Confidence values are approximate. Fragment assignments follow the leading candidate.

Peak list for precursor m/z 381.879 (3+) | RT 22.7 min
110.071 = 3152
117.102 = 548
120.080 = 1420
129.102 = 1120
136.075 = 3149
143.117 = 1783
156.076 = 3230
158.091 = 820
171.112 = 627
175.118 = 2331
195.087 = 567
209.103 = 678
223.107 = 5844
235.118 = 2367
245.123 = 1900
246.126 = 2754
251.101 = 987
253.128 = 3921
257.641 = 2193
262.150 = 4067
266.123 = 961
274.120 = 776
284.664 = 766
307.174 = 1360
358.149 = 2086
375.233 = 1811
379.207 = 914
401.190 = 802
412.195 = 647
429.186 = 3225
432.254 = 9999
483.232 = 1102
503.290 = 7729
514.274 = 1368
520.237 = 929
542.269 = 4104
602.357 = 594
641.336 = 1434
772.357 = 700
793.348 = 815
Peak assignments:
| m/z | ion |
|---|---|
| 175.118 | y1 +R |
| 262.150 | y2 +S |
| 375.233 | y3 +I |
| 432.254 | y4 +G |
| 503.290 | y5 +A |
| 602.357 | y6 +V |
| 358.149 | b3 +YGH |
| 429.186 | b4 +A |
| 542.269 | b5 +L |
| 641.336 | b6 +V |
| 158.091 | y1-NH3 |
| 245.123 | y2-NH3 |
| 401.190 | a4 |
| 514.274 | a5 |
| 143.117 | internal VA-CO |
| 171.112 | internal VA |
| 195.087 | internal GH |
| 209.103 | internal HA |
| 266.123 | internal GHA |
| 379.207 | internal GHAL |
| 110.071 | imm. H |
| 136.075 | imm. Y |
Candidates, best first:
1. YGHALVAGISR, probability 99%
Molecular formula: C51H82N16O14 | Theoretical neutral mass: 1142.6196 Da | Explained intensity: 63% | From protein: 60S ribosomal protein L27 (LOC116301138, A0A6P8IGQ3) | Location: 38-48 | Neutral mass: 1142.615 Da | Termini: one end was not made by the enzyme | Stretches of unproven order: Y1-H3

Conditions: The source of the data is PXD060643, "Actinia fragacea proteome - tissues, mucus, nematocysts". Sample origin: Actinia fragacea. Experimental condition: extract: SDT buffer protein extract, trypsin digest. The protein sample was treated with trypsin for digestion. The fragmentation method was HCD, and the measurements were made on Q Exactive HF.